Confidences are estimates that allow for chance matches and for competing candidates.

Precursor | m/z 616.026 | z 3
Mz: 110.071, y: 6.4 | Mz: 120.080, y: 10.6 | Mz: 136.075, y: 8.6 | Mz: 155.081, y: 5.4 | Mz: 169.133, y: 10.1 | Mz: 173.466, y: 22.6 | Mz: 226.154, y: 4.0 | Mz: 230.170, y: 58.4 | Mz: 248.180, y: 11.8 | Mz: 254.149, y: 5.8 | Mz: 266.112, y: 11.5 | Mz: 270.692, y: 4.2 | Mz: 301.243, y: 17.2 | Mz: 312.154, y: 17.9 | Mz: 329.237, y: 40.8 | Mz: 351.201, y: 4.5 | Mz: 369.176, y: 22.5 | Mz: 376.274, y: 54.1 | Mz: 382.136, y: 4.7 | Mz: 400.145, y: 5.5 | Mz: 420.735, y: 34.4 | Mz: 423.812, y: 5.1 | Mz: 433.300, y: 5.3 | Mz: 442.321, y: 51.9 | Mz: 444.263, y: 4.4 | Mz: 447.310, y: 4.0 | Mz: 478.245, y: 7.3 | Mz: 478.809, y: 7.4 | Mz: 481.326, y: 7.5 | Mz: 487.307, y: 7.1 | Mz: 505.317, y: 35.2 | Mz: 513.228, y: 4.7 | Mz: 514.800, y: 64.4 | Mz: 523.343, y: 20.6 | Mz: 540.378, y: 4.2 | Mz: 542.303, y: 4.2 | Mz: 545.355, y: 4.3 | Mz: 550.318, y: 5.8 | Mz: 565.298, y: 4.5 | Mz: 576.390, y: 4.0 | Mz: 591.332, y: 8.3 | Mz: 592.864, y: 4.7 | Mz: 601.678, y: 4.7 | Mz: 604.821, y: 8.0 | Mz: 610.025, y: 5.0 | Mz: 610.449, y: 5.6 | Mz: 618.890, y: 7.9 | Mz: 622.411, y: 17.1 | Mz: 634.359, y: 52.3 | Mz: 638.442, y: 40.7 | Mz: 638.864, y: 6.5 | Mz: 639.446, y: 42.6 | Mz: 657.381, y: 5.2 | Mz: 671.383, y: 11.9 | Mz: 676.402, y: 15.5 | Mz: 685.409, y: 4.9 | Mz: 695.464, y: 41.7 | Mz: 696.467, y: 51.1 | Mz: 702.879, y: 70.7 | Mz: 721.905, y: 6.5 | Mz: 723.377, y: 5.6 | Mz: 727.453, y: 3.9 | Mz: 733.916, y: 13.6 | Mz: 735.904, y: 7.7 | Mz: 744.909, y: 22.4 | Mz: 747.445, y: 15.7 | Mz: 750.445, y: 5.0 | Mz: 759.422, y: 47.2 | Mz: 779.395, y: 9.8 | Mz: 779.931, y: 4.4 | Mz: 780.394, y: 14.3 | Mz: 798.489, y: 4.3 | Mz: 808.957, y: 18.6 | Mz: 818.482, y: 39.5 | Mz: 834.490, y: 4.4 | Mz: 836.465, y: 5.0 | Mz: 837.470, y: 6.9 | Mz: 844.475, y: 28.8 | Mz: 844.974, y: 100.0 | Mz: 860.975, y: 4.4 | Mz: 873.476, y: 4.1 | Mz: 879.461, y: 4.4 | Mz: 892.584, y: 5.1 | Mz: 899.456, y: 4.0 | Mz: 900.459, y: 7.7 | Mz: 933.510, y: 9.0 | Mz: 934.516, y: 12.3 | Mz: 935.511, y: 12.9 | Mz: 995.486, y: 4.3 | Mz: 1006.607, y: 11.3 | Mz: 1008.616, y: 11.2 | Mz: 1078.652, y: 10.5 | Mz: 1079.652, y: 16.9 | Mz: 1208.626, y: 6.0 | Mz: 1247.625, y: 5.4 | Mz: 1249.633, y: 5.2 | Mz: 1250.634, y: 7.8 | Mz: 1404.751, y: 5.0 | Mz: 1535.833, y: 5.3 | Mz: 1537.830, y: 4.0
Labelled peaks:
376.274 y1
505.317 y2
634.359 y3
747.445 y4
818.482 y5
478.245 y6^2+
1208.626 y9
604.821 y9^2+
1404.751 y11
702.879 y11^2+
759.422 y12^2+
329.237 b1
442.321 b2
638.442 b4
695.464 b5
487.307 y2-H2O
301.243 a1
610.449 a4
610.025 prec-H2O^3+
254.149 int PVG
351.201 int PVGP
230.170 tag ion
Top candidate: [TMT6plex]-VLPVGPVDAIEEK[TMT6plex], carrying a sodium ion in place of a proton (+21.982 Da) at an undetermined site [90%]
Protein match: Malate dehydrogenase (CTHT_0032190, G0S4Z3); Organism: Chaetomium thermophilum; Observed mass: 1845.056 Da

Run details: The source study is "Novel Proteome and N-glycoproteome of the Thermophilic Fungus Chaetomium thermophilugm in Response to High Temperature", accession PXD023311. The material is from Thermochaetoides thermophila. Recorded for this sample: strain: CGMCC 3.17990; material: mycelium; medium: CCM medium; time: 3 days growth; temperature: 30, 50 and 55 °C mixed in one TMT set; fraction: 13. Digest: trypsin. Instrument used: Q Exactive Plus. Fragmentation used: HCD.